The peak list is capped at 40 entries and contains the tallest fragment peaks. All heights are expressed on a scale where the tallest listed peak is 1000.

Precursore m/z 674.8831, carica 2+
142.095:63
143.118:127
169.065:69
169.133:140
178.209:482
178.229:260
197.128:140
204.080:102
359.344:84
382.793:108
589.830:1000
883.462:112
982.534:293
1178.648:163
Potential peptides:
* GIPVVEHK(gg)VEK: 0.75
* GIPVVEHKVEK(gg): 0.10
Observed mass: 1347.752 Da
Annotation (best match): 883.46 y6 | 982.53 y7 +V | 1178.65 y9 +PV | 589.83 y9^2 | 143.12 a2 | 169.13 internal-PV-28 | 197.13 internal-PV

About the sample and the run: Species sampled: Homo sapiens. Experimental condition: strain: HEK293T; material: cells; extract: K-ε-GG ubiquitin remnant peptide enrichment. Digest: trypsin. Instrument: Orbitrap Fusion Lumos, HCD.